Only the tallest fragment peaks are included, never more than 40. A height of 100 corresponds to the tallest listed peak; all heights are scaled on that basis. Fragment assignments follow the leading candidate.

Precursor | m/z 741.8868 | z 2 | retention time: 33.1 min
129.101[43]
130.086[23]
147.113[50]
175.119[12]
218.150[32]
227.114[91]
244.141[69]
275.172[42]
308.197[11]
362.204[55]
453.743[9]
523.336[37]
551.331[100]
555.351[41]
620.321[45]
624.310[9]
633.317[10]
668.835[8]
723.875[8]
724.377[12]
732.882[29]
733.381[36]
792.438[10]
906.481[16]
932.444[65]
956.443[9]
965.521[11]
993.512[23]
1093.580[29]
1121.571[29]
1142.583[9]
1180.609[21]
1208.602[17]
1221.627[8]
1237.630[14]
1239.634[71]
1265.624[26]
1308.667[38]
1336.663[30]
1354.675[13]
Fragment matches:
b5 551.33
b2-NH3 227.11
y14 1239.63
b2 244.14
y11 932.44
y4 362.20
y1 147.11
y14 2+ 620.32
y1-H2O 129.10
y3 275.17
a15 1308.67
a5 523.34
parent-NH3 2+ 733.38
y2 218.15
b15 1336.66
parent-H2O 2+ 732.88
a12 1093.58
b12 1121.57
b14 1265.62
y1-NH3 130.09
b11 993.51
a13 1180.61
b13 1208.60
b10 906.48
a14 1237.63
a11 965.52
internal PPL 308.20
b14 2+ 633.32
b8 792.44
y13 1142.58
b14-H2O 2+ 624.31
b10 2+ 453.74
b15 2+ 668.84
y14-H2O 1221.63
Ranked matches:
1. SRPPLPGSGGSQSGAK: 99%
Modified residues: none
Formula: C61H103N21O22
Monoisotopic mass: 1481.7587 Da
Mass error: +0.3 ppm
Taxon: Homo sapiens
Precursor neutral mass: 1481.759 Da
Residues whose order the peaks leave open: S1-R2, P4-L5, P6-S8

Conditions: Organism(s): Homo sapiens. Sample details: clinical group: histologically normal; time: fetal; material: placenta; extract: basic reversed-phase peptide fractionation; method: basic reversed-phase fractionation, LTQ Orbitrap Elite; fraction: 20. Fragmentation = HCD.